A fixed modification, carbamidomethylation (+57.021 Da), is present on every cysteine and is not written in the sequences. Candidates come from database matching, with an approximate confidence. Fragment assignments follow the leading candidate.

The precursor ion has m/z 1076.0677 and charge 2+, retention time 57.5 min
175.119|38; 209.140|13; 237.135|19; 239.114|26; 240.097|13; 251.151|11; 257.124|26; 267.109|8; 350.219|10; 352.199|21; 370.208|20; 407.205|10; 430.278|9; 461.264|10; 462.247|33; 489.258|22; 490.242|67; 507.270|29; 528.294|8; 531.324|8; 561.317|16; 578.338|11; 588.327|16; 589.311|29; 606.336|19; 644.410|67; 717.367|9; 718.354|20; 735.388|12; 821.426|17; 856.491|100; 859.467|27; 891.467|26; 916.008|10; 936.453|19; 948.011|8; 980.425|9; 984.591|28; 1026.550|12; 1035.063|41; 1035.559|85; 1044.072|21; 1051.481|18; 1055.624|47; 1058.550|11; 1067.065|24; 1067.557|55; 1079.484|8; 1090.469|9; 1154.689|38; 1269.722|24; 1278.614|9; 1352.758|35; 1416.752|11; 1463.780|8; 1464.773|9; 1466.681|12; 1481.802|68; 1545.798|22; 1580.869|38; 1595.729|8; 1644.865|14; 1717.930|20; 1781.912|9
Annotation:
175.119  y_1
430.278  y_4
531.324  y_5
644.410  y_6
856.491  y_8
984.591  y_9
1055.624  y_10
1154.689  y_11
1269.722  y_12
1416.752  y_13
1545.798  y_14
1644.865  y_15
1781.912  y_16
891.467  y_16++
948.011  y_17++
257.124  b_2
370.208  b_3
507.270  b_4
606.336  b_5
735.388  b_6
1352.758  y_13-CH4SO
1481.802  y_14-CH4SO
1580.869  y_15-CH4SO
1717.930  y_16-CH4SO
859.467  y_16-CH4SO++
916.008  y_17-CH4SO++
239.114  b_2-H2O
240.097  b_2-NH3
352.199  b_3-H2O
489.258  b_4-H2O
490.242  b_4-NH3
588.327  b_5-H2O
589.311  b_5-NH3
717.367  b_6-H2O
718.354  b_6-NH3
980.425  b_8-NH3
1079.484  b_9-NH3
1278.614  b_11-NH3
578.338  a_5
1044.072  precursor-CH4SO++
1067.065  precursor-H2O++
1067.557  precursor-NH3++
209.140  HV-CO internal
237.135  HV internal
251.151  IH internal
350.219  IHV internal
Putative IDs:
* QQIHVEM(ox)DVAKPDLTAALR | 0.99
Mods: oxidation on M7 | Chemical formula: C92H155N27O30S | Error: +2.5 ppm | Explained intensity: 78% | Backbone bonds with an ion: 14 of 18 | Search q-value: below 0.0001 | Taxon: Felis catus | Observed mass: 2150.121 Da

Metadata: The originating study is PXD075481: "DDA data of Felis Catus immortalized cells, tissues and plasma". The sample originates from Felis catus. Cleavage enzyme: trypsin. Note that the data were acquired on Q Exactive HF with HCD fragmentation.